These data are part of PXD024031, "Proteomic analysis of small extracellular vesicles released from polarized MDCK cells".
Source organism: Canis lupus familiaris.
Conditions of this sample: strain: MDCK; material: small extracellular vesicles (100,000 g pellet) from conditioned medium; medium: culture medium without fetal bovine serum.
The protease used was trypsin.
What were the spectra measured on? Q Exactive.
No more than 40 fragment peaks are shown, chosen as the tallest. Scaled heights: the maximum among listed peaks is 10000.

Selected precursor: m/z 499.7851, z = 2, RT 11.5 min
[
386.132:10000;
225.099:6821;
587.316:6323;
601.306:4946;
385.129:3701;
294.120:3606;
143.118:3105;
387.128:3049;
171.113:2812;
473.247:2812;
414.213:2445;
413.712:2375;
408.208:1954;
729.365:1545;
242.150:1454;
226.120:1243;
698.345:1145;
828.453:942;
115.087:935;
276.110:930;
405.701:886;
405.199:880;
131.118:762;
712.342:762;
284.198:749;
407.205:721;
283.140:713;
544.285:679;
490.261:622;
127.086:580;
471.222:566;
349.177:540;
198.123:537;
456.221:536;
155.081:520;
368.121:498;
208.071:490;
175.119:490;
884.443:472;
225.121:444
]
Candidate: AVLQPSQQK (prob. 0.98)
Mods: none
Formula: C43H75N13O14
Monoisotopic mass: 997.5556 Da
Explained intensity: 21%
Backbone bonds with an ion: 4 of 8
Peak annotations:
  143.118 a2
  171.113 b2
  284.198 b3
  490.261 y4
  587.316 y5
  698.345 y6-NH3
  828.453 y7